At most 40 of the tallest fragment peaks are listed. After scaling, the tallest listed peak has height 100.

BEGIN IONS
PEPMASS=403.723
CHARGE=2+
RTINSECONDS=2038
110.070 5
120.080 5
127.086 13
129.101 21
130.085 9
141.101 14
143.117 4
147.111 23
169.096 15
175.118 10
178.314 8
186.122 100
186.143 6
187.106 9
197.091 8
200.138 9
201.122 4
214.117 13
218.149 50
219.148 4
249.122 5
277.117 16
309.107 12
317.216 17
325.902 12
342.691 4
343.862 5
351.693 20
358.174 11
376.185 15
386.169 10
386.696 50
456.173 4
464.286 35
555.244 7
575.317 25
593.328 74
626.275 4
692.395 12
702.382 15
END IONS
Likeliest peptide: NVEFVAK
ID confidence: firm, 99%
Molecular formula: C37H59N9O11
Calculated mass: 805.4334 Da
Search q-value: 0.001
Observed mass: 805.431 Da
Order not fixed by the main ion series: none
Peak labels:
m/z 186.122: a2
m/z 593.328: y5
m/z 218.149: y2
m/z 464.286: y4
m/z 575.317: y5-H2O
m/z 147.111: y1
m/z 129.101: y1-H2O
m/z 317.216: y3
m/z 277.117: int EF
m/z 376.185: int VEF
m/z 214.117: b2
m/z 692.395: y6
m/z 358.174: int VEF-H2O
m/z 130.085: y1-NH3
m/z 200.138: y2-H2O
m/z 197.091: b2-NH3
m/z 249.122: int EF-CO
m/z 120.080: immonium F
m/z 201.122: y2-NH3

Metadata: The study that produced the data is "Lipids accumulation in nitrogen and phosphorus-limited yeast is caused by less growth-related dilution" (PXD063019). Species listed for the study: Yarrowia lipolytica and Rhodotorula toruloides. Conditions of this sample: strain: IFO0880; material: cells; method: label-free data-dependent acquisition, Orbitrap Fusion Lumos. Proteins were proteolysed with trypsin. Fragmentation by HCD.